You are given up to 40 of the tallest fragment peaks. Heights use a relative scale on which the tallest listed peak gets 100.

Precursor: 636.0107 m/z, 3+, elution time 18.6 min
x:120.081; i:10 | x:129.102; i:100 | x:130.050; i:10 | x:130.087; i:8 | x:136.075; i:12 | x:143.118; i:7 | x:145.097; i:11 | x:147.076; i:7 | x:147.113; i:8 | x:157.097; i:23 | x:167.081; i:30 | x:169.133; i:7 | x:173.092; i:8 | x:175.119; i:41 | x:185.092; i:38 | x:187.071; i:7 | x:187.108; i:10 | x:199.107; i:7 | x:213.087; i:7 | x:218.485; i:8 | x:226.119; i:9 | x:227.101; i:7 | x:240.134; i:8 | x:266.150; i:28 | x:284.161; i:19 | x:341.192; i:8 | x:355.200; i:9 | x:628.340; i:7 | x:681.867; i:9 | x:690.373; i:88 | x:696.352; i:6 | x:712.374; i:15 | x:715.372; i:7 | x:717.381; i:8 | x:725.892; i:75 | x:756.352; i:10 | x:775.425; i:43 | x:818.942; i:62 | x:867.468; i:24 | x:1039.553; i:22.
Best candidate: ATPSVAPSRPVQSGAPVER (99%)
Theoretical neutral mass: 1905.0068 Da
Mass error: +1.8 ppm
Intensity explained: 70%
Bonds covered: 9 of 18
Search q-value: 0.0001
Observed mass: 1905.010 Da
Specificity: one end was not made by the enzyme
Order not shown by the fragments: A1-T2, P7-R9, P10-Q12, G14-E18
Fragment matches: 175.119 is y1, 628.340 is y6, 715.372 is y7, 1039.553 is y10, 690.373 is y13^2+, 725.892 is y14^2+, 775.425 is y15^2+, 818.942 is y16^2+, 173.092 is b2, 867.468 is b9, 717.381 is y14-17^2+, 145.097 is a2, 157.097 is internal-PS-28, 167.081 is internal-PS-18, 185.092 is internal-PS, 187.108 is internal-SV, 199.107 is internal-TP, 226.119 is internal-GAP, 266.150 is internal-PSV-18, 284.161 is internal-PSV, 341.192 is internal-PSR, 355.200 is internal-PSVA

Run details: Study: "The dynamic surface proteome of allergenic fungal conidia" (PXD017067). Sample details: organism: Alternaria alternata; material: resting conidia. Digested with trypsin. Data acquired on Q Exactive.